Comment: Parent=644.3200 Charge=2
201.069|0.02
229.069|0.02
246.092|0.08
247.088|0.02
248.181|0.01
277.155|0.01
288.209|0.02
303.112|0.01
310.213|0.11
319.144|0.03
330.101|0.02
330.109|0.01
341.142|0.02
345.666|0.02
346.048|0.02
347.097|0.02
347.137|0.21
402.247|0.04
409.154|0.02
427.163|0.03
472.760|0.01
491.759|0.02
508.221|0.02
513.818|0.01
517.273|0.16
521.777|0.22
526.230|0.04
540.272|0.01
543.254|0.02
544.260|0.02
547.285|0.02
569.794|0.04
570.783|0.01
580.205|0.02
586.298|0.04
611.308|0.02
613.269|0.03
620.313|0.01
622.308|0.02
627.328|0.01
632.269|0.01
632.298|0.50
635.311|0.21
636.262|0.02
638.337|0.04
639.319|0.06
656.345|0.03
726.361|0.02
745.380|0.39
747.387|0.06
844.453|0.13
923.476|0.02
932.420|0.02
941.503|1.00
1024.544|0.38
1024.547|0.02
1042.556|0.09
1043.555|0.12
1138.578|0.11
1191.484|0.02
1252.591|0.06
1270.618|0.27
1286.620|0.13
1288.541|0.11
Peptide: MNTPVLN(deam)DNLR
Confidence: near certain, 99%
Modifications: deamidation on N7
Formula: C53H90N16O19S
Source protein: YlbF family regulator (Amuc_1588, B2ULM1)
Protein positions: 1-11
Residues whose order the peaks leave open: M1-N2, N9-R11
Labelled peaks: 402.25 y3; 517.27 y4; 632.30 y5; 745.38 y6; 844.45 y7; 941.50 y8; 1042.56 y9; 521.78 y9^2; 246.09 b2; 347.14 b3; 543.25 b5; 656.35 b6; 1024.54 y9-18; 1138.58 y10-18; 569.79 y10-18^2; 330.11 b3-17; 427.16 b4-17; 526.23 b5-17; 638.34 b6-18; 639.32 b6-17; 319.14 a3; 635.31 precursor-18^2; 310.21 int(PVL)

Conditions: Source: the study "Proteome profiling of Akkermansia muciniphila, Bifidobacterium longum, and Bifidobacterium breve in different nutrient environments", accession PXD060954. The sample was sourced from Akkermansia muciniphila ATCC BAA-835. Experimental condition: strain: ATCC BAA-835; treatment: monoculture; medium: BHI base medium; material: cell pellet; time: 24 h. The digestion used trypsin. Mass spectrometer: timsTOF Pro.